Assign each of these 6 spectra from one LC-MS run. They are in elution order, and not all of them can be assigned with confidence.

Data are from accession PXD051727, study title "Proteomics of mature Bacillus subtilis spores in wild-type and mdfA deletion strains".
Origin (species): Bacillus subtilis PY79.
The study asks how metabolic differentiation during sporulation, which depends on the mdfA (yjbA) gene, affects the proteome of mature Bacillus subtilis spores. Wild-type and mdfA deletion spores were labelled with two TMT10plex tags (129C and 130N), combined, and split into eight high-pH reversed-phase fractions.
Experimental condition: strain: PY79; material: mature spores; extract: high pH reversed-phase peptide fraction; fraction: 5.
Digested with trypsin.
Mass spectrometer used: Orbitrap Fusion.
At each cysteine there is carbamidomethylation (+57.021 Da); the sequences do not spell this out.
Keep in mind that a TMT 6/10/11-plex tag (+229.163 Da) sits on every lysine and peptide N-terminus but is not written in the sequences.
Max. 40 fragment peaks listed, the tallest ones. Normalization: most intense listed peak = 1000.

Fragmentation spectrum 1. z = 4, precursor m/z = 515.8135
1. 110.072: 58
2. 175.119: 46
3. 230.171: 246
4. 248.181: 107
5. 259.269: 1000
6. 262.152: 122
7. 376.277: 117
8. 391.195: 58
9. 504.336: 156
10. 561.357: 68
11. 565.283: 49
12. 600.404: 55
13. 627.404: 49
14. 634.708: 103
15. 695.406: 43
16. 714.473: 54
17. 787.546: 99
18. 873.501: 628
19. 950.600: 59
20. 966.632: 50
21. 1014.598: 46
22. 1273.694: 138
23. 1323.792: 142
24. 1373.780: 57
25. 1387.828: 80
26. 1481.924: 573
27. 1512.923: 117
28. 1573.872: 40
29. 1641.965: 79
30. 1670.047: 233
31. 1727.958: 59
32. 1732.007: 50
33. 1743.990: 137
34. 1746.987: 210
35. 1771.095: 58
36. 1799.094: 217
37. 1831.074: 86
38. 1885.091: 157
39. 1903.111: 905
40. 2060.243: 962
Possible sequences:
* VTKPLAQ(deam)KDESR (confidence 60%)
Neutral mass: 2059.225 Da
Interpreted peaks:
1. 110.072: 58 = ?
2. 175.119: 46 = y1
3. 230.171: 246 = whole tag
4. 248.181: 107 = ?
5. 259.269: 1000 = ?
6. 262.152: 122 = y2
7. 376.277: 117 = ?
8. 391.195: 58 = y3
9. 504.336: 156 = ?
10. 561.357: 68 = ?
11. 565.283: 49 = ?
12. 600.404: 55 = ?
13. 627.404: 49 = ?
14. 634.708: 103 = ?
15. 695.406: 43 = ?
16. 714.473: 54 = ?
17. 787.546: 99 = b3
18. 873.501: 628 = ?
19. 950.600: 59 = ?
20. 966.632: 50 = ?
21. 1014.598: 46 = ?
22. 1273.694: 138 = y9
23. 1323.792: 142 = ?
24. 1373.780: 57 = ?
25. 1387.828: 80 = ?
26. 1481.924: 573 = ?
27. 1512.923: 117 = ?
28. 1573.872: 40 = ?
29. 1641.965: 79 = ?
30. 1670.047: 233 = b9
31. 1727.958: 59 = ?
32. 1732.007: 50 = y11
33. 1743.990: 137 = ?
34. 1746.987: 210 = ?
35. 1771.095: 58 = a10
36. 1799.094: 217 = b10
37. 1831.074: 86 = ?
38. 1885.091: 157 = ?
39. 1903.111: 905 = ?
40. 2060.243: 962 = parent

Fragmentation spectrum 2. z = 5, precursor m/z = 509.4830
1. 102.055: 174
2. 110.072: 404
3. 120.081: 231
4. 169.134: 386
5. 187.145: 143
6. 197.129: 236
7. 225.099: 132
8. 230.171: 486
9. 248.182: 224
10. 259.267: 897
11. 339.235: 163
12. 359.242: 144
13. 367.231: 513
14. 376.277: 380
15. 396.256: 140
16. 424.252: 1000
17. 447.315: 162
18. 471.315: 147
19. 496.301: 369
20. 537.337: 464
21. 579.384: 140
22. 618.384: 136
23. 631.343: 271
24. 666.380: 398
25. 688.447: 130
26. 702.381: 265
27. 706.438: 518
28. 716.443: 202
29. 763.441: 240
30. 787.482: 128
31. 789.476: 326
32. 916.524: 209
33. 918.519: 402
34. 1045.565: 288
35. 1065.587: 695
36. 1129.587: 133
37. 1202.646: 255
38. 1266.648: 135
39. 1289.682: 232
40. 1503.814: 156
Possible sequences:
* HGIEPVITLSHFEM(ox)PLHLAR via the M+1 peak (confidence 99%)
Modified residues: oxidation on M14; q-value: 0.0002; Neutral mass: 2542.379 Da (M+1 peak)
Interpreted peaks:
1. 102.055: 174 = Imm-E
2. 110.072: 404 = Imm-H
3. 120.081: 231 = Imm-F
4. 169.134: 386 = internal-PV-CO
5. 187.145: 143 = ?
6. 197.129: 236 = internal-PV
7. 225.099: 132 = internal-SH
8. 230.171: 486 = whole tag
9. 248.182: 224 = ?
10. 259.267: 897 = ?
11. 339.235: 163 = a1
12. 359.242: 144 = y3
13. 367.231: 513 = b1
14. 376.277: 380 = ?
15. 396.256: 140 = a2
16. 424.252: 1000 = b2
17. 447.315: 162 = ?
18. 471.315: 147 = ?
19. 496.301: 369 = y4
20. 537.337: 464 = b3
21. 579.384: 140 = ?
22. 618.384: 136 = ?
23. 631.343: 271 = ?
24. 666.380: 398 = b4
25. 688.447: 130 = ?
26. 702.381: 265 = ?
27. 706.438: 518 = y6
28. 716.443: 202 = ?
29. 763.441: 240 = ?
30. 787.482: 128 = ?
31. 789.476: 326 = y7-CH4SO
32. 916.524: 209 = ?
33. 918.519: 402 = y8-CH4SO
34. 1045.565: 288 = ?
35. 1065.587: 695 = y9-CH4SO
36. 1129.587: 133 = y9
37. 1202.646: 255 = y10-CH4SO
38. 1266.648: 135 = y10
39. 1289.682: 232 = y11-CH4SO
40. 1503.814: 156 = y13-CH4SO

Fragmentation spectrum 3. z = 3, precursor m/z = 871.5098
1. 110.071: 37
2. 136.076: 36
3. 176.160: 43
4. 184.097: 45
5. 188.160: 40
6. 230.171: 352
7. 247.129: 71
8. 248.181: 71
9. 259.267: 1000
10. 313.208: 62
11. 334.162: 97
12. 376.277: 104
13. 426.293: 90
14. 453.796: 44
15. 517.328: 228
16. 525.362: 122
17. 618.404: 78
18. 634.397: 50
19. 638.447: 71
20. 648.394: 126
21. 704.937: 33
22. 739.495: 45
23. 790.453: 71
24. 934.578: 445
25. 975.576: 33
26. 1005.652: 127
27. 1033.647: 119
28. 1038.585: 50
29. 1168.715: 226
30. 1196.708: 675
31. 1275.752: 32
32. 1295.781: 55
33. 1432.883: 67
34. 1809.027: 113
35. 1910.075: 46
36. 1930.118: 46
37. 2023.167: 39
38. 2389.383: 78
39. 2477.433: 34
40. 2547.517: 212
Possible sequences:
* M(ox)LVITPYDKTAIGDIEK via the M+2 peak (confidence 45%)
Neutral mass: 2611.508 Da (M+2 peak)
Interpreted peaks:
1. 110.071: 37 = ?
2. 136.076: 36 = Imm-Y
3. 176.160: 43 = ?
4. 184.097: 45 = ?
5. 188.160: 40 = ?
6. 230.171: 352 = whole tag
7. 247.129: 71 = ?
8. 248.181: 71 = ?
9. 259.267: 1000 = ?
10. 313.208: 62 = ?
11. 334.162: 97 = ?
12. 376.277: 104 = y1
13. 426.293: 90 = b2-CH4SO
14. 453.796: 44 = ?
15. 517.328: 228 = ?
16. 525.362: 122 = b3-CH4SO
17. 618.404: 78 = y3
18. 634.397: 50 = ?
19. 638.447: 71 = b4-CH4SO
20. 648.394: 126 = ?
21. 704.937: 33 = ?
22. 739.495: 45 = b5-CH4SO
23. 790.453: 71 = y5
24. 934.578: 445 = ?
25. 975.576: 33 = ?
26. 1005.652: 127 = ?
27. 1033.647: 119 = ?
28. 1038.585: 50 = ?
29. 1168.715: 226 = ?
30. 1196.708: 675 = ?
31. 1275.752: 32 = ?
32. 1295.781: 55 = ?
33. 1432.883: 67 = y9
34. 1809.027: 113 = ?
35. 1910.075: 46 = ?
36. 1930.118: 46 = ?
37. 2023.167: 39 = ?
38. 2389.383: 78 = ?
39. 2477.433: 34 = ?
40. 2547.517: 212 = ?

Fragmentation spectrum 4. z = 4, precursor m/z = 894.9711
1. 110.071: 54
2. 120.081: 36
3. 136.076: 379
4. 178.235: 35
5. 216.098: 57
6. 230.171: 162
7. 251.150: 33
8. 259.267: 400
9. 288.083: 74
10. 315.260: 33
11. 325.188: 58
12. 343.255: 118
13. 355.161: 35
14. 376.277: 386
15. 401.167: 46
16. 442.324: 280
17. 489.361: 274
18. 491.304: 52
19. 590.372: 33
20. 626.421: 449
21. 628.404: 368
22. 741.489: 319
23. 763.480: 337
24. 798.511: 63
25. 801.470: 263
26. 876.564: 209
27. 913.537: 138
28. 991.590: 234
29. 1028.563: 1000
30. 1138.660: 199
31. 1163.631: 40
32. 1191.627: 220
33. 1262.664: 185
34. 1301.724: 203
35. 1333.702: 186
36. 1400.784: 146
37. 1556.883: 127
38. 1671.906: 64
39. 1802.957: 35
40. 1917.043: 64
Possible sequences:
* LVWLGDDYAALNTNEDGVVYFN(deam)IHHIK via the M+1 peak (confidence 85%)
Modified residues: deamidation on N22; Neutral mass: 3575.855 Da (M+1 peak)
Interpreted peaks:
1. 110.071: 54 = Imm-H
2. 120.081: 36 = Imm-F
3. 136.076: 379 = Imm-Y
4. 178.235: 35 = ?
5. 216.098: 57 = internal-NT
6. 230.171: 162 = whole tag
7. 251.150: 33 = internal-IH
8. 259.267: 400 = ?
9. 288.083: 74 = internal-GDD
10. 315.260: 33 = a1
11. 325.188: 58 = ?
12. 343.255: 118 = b1
13. 355.161: 35 = ?
14. 376.277: 386 = y1
15. 401.167: 46 = internal-LGDD
16. 442.324: 280 = b2
17. 489.361: 274 = y2
18. 491.304: 52 = ?
19. 590.372: 33 = ?
20. 626.421: 449 = y3
21. 628.404: 368 = b3
22. 741.489: 319 = b4
23. 763.480: 337 = y4
24. 798.511: 63 = b5
25. 801.470: 263 = ?
26. 876.564: 209 = y5
27. 913.537: 138 = b6
28. 991.590: 234 = y6
29. 1028.563: 1000 = b7
30. 1138.660: 199 = y7
31. 1163.631: 40 = a8
32. 1191.627: 220 = b8
33. 1262.664: 185 = b9
34. 1301.724: 203 = y8
35. 1333.702: 186 = b10
36. 1400.784: 146 = y9
37. 1556.883: 127 = y11
38. 1671.906: 64 = y12
39. 1802.957: 35 = ?
40. 1917.043: 64 = ?

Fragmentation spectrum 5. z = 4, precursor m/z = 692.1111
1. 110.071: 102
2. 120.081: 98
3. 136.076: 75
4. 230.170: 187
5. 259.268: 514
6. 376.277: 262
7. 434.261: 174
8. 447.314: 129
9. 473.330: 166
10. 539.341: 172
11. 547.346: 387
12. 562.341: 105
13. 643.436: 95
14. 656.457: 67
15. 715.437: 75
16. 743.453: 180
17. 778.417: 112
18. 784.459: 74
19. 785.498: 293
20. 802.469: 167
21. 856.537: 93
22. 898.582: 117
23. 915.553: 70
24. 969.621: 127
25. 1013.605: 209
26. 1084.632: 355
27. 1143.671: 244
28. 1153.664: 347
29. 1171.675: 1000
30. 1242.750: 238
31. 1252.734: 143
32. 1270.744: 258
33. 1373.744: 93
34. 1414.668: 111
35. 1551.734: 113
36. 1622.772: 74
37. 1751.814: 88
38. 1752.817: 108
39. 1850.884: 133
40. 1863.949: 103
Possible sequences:
* GFIPASLVEAHFVEDFTDYK with a sodium ion in place of a proton (+21.982 Da) (unlocalised) (confidence 90%)
Neutral mass: 2764.415 Da
Interpreted peaks:
1. 110.071: 102 = Imm-H
2. 120.081: 98 = Imm-F
3. 136.076: 75 = Imm-Y
4. 230.170: 187 = whole tag
5. 259.268: 514 = ?
6. 376.277: 262 = y1
7. 434.261: 174 = b2
8. 447.314: 129 = ?
9. 473.330: 166 = ?
10. 539.341: 172 = y2
11. 547.346: 387 = b3
12. 562.341: 105 = ?
13. 643.436: 95 = ?
14. 656.457: 67 = ?
15. 715.437: 75 = b5
16. 743.453: 180 = ?
17. 778.417: 112 = ?
18. 784.459: 74 = b6-H2O
19. 785.498: 293 = ?
20. 802.469: 167 = b6
21. 856.537: 93 = ?
22. 898.582: 117 = ?
23. 915.553: 70 = b7
24. 969.621: 127 = ?
25. 1013.605: 209 = ?
26. 1084.632: 355 = ?
27. 1143.671: 244 = b9
28. 1153.664: 347 = ?
29. 1171.675: 1000 = ?
30. 1242.750: 238 = ?
31. 1252.734: 143 = ?
32. 1270.744: 258 = ?
33. 1373.744: 93 = ?
34. 1414.668: 111 = y9
35. 1551.734: 113 = y10
36. 1622.772: 74 = y11
37. 1751.814: 88 = y12
38. 1752.817: 108 = y12 isotope
39. 1850.884: 133 = y13
40. 1863.949: 103 = b15

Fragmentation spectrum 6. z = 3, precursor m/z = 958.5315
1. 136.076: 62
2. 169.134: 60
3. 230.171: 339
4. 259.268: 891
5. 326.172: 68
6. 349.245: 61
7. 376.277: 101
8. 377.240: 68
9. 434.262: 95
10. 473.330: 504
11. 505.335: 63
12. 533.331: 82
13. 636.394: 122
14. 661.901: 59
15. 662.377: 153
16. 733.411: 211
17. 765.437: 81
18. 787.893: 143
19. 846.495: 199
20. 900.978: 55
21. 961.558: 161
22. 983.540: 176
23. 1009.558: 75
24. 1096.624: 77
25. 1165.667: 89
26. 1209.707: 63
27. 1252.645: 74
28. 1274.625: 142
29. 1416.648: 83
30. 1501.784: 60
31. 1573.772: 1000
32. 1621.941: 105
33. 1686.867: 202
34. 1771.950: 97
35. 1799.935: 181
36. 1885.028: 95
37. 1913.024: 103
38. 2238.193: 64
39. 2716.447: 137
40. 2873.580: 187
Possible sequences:
* FGVEALYQDALDILLPVEYPK and a sodium ion in place of a proton (+21.982 Da), position not fixed by the fragments (confidence 90%)
Neutral mass: 2872.573 Da
Interpreted peaks:
1. 136.076: 62 = Imm-Y
2. 169.134: 60 = ?
3. 230.171: 339 = whole tag
4. 259.268: 891 = ?
5. 326.172: 68 = internal-PVE
6. 349.245: 61 = a1
7. 376.277: 101 = y1
8. 377.240: 68 = b1
9. 434.262: 95 = b2
10. 473.330: 504 = y2
11. 505.335: 63 = a3
12. 533.331: 82 = b3
13. 636.394: 122 = y3
14. 661.901: 59 = ?
15. 662.377: 153 = b4
16. 733.411: 211 = b5
17. 765.437: 81 = y4
18. 787.893: 143 = ?
19. 846.495: 199 = b6
20. 900.978: 55 = ?
21. 961.558: 161 = y6
22. 983.540: 176 = ?
23. 1009.558: 75 = b7
24. 1096.624: 77 = ?
25. 1165.667: 89 = ?
26. 1209.707: 63 = ?
27. 1252.645: 74 = b9
28. 1274.625: 142 = ?
29. 1416.648: 83 = ?
30. 1501.784: 60 = ?
31. 1573.772: 1000 = b12
32. 1621.941: 105 = y12
33. 1686.867: 202 = b13
34. 1771.950: 97 = a14
35. 1799.935: 181 = b14
36. 1885.028: 95 = a15
37. 1913.024: 103 = b15
38. 2238.193: 64 = b18
39. 2716.447: 137 = ?
40. 2873.580: 187 = parent